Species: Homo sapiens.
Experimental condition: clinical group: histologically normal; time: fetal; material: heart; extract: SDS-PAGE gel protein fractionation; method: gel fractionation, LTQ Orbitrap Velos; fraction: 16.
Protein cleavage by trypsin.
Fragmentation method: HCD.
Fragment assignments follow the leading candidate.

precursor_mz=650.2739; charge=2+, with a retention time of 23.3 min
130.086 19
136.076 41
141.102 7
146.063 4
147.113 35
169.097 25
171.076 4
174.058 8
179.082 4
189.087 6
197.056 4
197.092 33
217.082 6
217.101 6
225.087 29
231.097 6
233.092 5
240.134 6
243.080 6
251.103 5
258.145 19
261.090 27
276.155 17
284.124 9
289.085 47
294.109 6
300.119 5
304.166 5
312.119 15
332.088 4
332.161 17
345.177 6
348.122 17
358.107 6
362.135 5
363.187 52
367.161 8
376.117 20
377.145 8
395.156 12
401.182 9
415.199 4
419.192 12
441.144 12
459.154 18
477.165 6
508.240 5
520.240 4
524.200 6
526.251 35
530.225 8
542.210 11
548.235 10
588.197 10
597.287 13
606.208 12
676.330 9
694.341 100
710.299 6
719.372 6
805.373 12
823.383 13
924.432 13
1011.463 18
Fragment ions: 130.086 (y1-NH3+); 136.076 (immonium Y); 141.102 (internal PA-CO); 146.063 (a1+); 147.113 (y1+); 169.097 (internal PA); 171.076 (internal ST-H2O); 174.058 (b1+); 189.087 (internal ST); 217.082 (internal SE); 231.097 (internal TE); 233.092 (internal YS-H2O); 251.103 (internal YS); 258.145 (y2-H2O+); 261.090 (a2+); 276.155 (y2+); 289.085 (b2+); 332.161 (internal PAY); 345.177 (y3-H2O+); 348.122 (a3+); 358.107 (b3-H2O+); 363.187 (y3+); 376.117 (b3+); 419.192 (internal PAYS); 459.154 (b4-H2O+); 477.165 (b4+); 508.240 (y4-H2O+); 526.251 (y4+); 548.235 (internal PAYSE); 588.197 (b5-H2O+); 597.287 (y5+); 606.208 (b5+); 676.330 (y6-H2O+); 694.341 (y6+); 805.373 (y7-H2O+); 823.383 (y7+); 924.432 (y8+); 1011.463 (y9+)
Best hit: (ac)-MDSTEPAYSEK, 99%
Modifications: acetylation on the N-terminus
Elemental formula: C54H82N12O23S
Mass error: -0.3 ppm
Protein match: Elongation factor 1-alpha 2 (EEF1A2, Q05639)
Residues: 155-165
Taxon: Homo sapiens